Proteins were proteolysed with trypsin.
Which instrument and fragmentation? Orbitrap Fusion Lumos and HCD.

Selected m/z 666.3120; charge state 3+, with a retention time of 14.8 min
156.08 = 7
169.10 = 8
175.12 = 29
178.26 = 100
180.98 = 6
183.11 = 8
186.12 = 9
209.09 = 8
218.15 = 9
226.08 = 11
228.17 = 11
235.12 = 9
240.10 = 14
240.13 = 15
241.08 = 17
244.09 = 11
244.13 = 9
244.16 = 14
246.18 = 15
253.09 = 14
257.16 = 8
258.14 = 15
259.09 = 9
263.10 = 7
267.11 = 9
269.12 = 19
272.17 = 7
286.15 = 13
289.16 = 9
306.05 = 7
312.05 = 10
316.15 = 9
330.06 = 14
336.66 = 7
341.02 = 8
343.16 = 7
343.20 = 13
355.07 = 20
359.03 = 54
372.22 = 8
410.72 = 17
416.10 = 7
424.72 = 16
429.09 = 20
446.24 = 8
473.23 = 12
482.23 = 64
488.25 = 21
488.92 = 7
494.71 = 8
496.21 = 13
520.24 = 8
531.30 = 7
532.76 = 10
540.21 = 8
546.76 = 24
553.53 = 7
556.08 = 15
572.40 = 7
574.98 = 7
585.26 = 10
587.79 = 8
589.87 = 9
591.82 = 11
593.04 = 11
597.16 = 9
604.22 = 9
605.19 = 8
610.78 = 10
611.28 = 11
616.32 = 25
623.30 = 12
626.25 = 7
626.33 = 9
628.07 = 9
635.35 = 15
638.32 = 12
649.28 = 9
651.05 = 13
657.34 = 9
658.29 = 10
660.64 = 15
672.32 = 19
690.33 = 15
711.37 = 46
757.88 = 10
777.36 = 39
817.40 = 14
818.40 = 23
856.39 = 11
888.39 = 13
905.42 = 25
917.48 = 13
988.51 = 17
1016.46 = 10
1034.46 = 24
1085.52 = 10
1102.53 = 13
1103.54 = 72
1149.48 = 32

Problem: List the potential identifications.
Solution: ERPVATGHDEQSW(ox)AQNR (0.90)

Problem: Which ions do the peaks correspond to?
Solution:
  482.23 b9++
  711.37 b7
  777.36 y6
  1149.48 y9
  175.12 y1
  905.42 y7
  546.76 b10++
  1034.46 y8
  488.25 y4
  269.12 b2-NH3
  424.72 b8++
  660.64 p-NH3+++
  690.33 y5
  286.15 b2
  888.39 y7-NH3
  473.23 b9-H2O++
  623.30 y16+++
  856.39 y15++
  611.28 b11++ M+1
  610.78 b11++
  289.16 y2